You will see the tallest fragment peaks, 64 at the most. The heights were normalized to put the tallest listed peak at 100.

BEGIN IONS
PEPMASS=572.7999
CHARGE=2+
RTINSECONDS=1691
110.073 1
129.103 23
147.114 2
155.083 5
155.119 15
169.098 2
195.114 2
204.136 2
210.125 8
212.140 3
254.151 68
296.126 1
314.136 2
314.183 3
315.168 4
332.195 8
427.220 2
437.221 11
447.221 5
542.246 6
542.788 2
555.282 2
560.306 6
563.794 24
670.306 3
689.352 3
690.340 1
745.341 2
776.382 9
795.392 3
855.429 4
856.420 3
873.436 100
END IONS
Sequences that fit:
1. [Acetyl]-TKPSELDQGK | 0.99
Mods: acetylation on the N-terminus | Chemical formula: C48H81N13O19 | Precursor error: +7.1 ppm | Share of listed intensity explained: 86% | Bonds covered: 8 of 9
What each peak is: 873.44 = y8, 254.15 = b2-H2O, 563.79 = precursor-H2O++, 129.10 = y1-H2O, 437.22 = y8++, 776.38 = y7, 332.20 = y3, 542.25 = int PSELD, 560.31 = y5, 447.22 = y4, 855.43 = y8-H2O, 315.17 = y3-NH3, 314.18 = y3-H2O, 689.35 = y6, 670.31 = int PSELDQ, 795.39 = b7-H2O, 204.14 = y2, 314.14 = int PSE, 427.22 = int PSEL, 147.11 = y1, 296.13 = int PSE-H2O

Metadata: The sample comes from Homo sapiens. The enzyme used for digestion was trypsin. Peptide fragmentation: HCD.